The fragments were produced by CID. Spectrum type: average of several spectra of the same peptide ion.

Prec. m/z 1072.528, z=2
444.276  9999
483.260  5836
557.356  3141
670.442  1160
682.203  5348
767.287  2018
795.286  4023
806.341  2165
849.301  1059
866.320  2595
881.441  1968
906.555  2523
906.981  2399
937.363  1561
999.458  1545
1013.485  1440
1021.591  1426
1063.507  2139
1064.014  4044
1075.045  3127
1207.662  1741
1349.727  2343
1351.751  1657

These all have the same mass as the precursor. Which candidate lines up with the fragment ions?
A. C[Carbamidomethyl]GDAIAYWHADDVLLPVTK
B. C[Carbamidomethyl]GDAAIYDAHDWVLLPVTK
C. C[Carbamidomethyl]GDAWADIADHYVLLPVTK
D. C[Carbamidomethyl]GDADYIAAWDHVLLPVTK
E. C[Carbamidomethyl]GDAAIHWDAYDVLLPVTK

D.

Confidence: firm, 99%
Peak identities:
444.28,y4
682.20,b6
1064.01,parent-NH3²⁺
795.29,b7
557.36,y5
866.32,b8
906.56,y8
1349.73,y12
1063.51,parent-H2O²⁺
767.29,a7
1207.66,y10
937.36,b9
999.46,b18²⁺
1021.59,y9
670.44,y6